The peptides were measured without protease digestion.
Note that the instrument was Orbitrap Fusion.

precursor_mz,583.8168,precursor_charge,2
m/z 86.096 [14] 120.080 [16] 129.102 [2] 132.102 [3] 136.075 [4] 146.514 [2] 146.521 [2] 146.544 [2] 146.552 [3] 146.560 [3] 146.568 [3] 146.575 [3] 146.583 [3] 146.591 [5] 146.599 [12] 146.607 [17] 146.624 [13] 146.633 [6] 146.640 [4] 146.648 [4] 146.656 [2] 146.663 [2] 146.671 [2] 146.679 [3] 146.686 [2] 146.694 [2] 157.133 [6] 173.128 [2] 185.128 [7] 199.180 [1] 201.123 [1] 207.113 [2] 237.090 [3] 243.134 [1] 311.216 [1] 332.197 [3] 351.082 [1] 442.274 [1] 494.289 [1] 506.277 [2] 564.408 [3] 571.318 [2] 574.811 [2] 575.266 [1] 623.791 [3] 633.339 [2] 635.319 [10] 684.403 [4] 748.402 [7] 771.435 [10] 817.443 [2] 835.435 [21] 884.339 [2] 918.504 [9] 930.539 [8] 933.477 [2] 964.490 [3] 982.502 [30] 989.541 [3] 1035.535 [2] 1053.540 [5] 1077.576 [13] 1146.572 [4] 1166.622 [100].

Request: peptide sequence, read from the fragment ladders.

In neutral form, the 2+ precursor at m/z 583.8168 has a mass of 1165.619 Da.

The y ladder begins at 19.018 (water plus a proton) and is read from the C-terminus:
y2 237.090: +218.072 = a gap consistent with A + M(+15.99), or M + S
y4 506.277: +269.187 = a gap consistent with L/I + R
y5 635.319: +129.042 = E
y6 748.402: +113.083 = L/I
y7 835.435: +87.033 = S
y8 982.502: +147.067 = F
y9 1053.540: +71.038 = A
What remains between the final y ion and the whole peptide (MH+)? 113.09 = L/I

b ladder as read from the N-terminus, with a proton (1.007) as the base:
b2 185.128: +184.121 = a gap consistent with A + L/I
b3 332.197: +147.069 = F
b 930.539: +598.342 = a stretch of undetermined residues
b 1077.576: +147.037 = M(+15.99)
Gap between the last b ion and the whole peptide (MH+, less water): 71.04 = A

Partial sequence: LAFSLE[269.187]M(+15.99)A. I and L are not distinguished.

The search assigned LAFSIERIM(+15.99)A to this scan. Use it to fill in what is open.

269.187 Da is RI, whose residues add up to 269.185.
Its calculated mass is 1165.617 Da, and the precursor gives 1165.619.

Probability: 0.99
Peak assignments: y2 (237.09); y4 (506.28); y5 (635.32); y6 (748.40); y7 (835.44); y8 (982.50); y9 (1053.54); b2 (185.13); b3 (332.20); b8 (930.54); b9 (1077.58); y4-CH4SO (442.27); y5-CH4SO (571.32); y6-CH4SO (684.40); y7-CH4SO (771.44); y8-CH4SO (918.50); y8-H2O (964.49); y9-CH4SO (989.54); y9-H2O (1035.54); a2 (157.13); precursor-H2O++ (574.81); precursor (1166.62); immonium L/I (86.10); immonium F (120.08)